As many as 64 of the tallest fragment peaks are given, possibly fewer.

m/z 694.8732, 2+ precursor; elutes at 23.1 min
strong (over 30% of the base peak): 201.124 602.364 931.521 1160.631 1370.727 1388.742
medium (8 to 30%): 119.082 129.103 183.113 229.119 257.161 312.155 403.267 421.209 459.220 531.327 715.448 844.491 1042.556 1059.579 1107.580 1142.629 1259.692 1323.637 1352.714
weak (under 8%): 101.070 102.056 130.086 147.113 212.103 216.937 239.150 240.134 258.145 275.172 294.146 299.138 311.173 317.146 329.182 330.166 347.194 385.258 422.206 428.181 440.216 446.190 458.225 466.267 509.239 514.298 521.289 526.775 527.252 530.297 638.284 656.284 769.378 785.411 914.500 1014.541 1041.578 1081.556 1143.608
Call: EVTQSEIAQKQK - 99%
Modifications: none
Calculated mass: 1387.7307 Da
Explained intensity: 77%
From protein: Alpha-parvin (PARVA, Q9NVD7)
Residues: 145-156
Neutral mass: 1387.732 Da
Peak annotations:
m/z 101.07: Q immonium
m/z 102.06: a1
m/z 129.10: y1-H2O
m/z 130.09: y1-NH3
m/z 147.11: y1
m/z 201.12: a2
m/z 229.12: b2
m/z 257.16: y2-H2O
m/z 258.15: y2-NH3
m/z 275.17: y2
m/z 299.14: int(TQS-H2O)
m/z 311.17: int(VTQ-H2O)
m/z 312.16: b3-H2O
m/z 317.15: int(TQS)
m/z 329.18: int(VTQ)
m/z 330.17: b3
m/z 385.26: y3-H2O
m/z 403.27: y3
m/z 440.22: b4-H2O
m/z 446.19: int(TQSE)
m/z 458.23: b4
m/z 466.27: y8^2
m/z 514.30: y4-NH3
m/z 521.29: y9-H2O^2
m/z 527.25: b5-H2O
m/z 530.30: y9^2
m/z 531.33: y4
m/z 602.36: y5
m/z 656.28: b6-H2O
m/z 715.45: y6
m/z 769.38: b7-H2O
m/z 844.49: y7
m/z 914.50: y8-NH3
m/z 931.52: y8
m/z 1041.58: y9-H2O
m/z 1042.56: y9-NH3
m/z 1059.58: y9
m/z 1142.63: y10-H2O
m/z 1143.61: y10-NH3
m/z 1160.63: y10
m/z 1259.69: y11
m/z 1388.74: parent

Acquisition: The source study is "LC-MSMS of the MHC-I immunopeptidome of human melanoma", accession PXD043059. Sample: Homo sapiens. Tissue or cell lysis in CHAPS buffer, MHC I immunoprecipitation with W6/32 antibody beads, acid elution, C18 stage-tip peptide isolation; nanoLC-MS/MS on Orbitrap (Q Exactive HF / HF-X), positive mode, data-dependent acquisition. Sample conditions: extract: MHC class I immunoprecipitated peptides. Data were acquired on peptides that had not been treated with a protease.